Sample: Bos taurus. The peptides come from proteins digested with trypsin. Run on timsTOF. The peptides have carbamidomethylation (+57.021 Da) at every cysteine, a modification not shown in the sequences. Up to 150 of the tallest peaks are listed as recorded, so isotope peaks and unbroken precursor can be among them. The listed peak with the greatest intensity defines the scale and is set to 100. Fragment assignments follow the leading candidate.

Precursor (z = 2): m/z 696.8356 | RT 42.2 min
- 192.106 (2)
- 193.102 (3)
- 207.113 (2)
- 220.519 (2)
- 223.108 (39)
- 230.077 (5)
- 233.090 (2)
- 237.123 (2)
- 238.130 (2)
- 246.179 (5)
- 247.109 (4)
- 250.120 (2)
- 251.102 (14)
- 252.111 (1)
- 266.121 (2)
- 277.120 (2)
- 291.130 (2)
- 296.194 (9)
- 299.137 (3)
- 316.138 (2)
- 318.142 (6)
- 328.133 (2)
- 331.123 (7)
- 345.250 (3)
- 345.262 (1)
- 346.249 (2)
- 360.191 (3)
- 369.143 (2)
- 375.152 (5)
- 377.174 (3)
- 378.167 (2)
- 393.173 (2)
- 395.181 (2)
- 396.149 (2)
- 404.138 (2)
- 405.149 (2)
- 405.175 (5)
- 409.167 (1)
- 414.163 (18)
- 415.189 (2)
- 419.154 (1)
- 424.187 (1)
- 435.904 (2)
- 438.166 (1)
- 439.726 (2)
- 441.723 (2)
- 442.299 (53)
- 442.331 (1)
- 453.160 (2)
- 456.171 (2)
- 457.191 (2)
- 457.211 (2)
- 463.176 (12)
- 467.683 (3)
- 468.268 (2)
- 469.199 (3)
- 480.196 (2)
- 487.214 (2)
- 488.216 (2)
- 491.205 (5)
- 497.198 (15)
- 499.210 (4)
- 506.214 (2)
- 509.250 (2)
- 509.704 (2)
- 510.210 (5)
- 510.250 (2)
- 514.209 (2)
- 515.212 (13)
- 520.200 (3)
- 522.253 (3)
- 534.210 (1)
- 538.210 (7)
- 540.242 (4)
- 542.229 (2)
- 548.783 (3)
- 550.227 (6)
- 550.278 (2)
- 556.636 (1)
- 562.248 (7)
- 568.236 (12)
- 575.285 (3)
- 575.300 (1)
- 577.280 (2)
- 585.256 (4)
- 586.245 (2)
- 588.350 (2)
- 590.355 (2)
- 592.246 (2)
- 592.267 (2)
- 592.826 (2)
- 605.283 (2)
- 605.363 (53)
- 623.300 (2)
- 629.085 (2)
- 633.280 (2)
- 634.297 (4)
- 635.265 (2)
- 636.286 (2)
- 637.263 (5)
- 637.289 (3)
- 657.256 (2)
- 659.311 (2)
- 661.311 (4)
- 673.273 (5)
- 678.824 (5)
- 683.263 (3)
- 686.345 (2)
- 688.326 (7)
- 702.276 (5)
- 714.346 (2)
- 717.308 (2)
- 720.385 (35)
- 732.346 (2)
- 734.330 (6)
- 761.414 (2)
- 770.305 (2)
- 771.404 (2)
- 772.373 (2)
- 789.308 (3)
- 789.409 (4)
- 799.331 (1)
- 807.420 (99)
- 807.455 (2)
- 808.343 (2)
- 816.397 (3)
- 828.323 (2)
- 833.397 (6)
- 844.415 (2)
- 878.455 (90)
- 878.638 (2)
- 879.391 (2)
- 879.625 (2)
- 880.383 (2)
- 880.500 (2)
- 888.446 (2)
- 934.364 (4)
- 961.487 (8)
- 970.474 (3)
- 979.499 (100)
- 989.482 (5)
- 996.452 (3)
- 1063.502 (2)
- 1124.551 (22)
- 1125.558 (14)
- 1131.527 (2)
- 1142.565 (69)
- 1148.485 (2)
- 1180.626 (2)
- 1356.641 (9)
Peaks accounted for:
mz,ion
246.179,y2 +VK
345.250,y3 +V
442.299,y4 +P
605.363,y5 +Y
720.385,y6 +D
807.420,y7 +S
878.455,y8 +A
439.726,y8++
979.499,y9 +T
1142.565,y10 +Y
251.102,b2 +SY
414.163,b3 +Y
515.212,b4 +T
586.245,b5 +A
673.273,b6 +S
789.409,y7-H2O
961.487,y9-H2O
1124.551,y10-H2O
233.090,b2-H2O
396.149,b3-H2O
497.198,b4-H2O
568.236,b5-H2O
770.305,b7-H2O
223.108,a2
487.214,a4
688.326,precursor-NH3++
296.194,int(PVV)
360.191,int(YPV)
375.152,int(TASD)
463.176,int(SDYP)
1125.558,y10-H2O iso1
Sequence: SYYTASDYPVVK [99%]
Elemental formula: C65H93N13O21 | Monoisotopic mass: 1391.6609 Da | Mass error: -3.0 ppm | Cleavages seen: 9 of 11 | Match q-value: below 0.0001 | Taxon: Bos taurus | Residues the ladder does not order: S1-Y2, V11-K12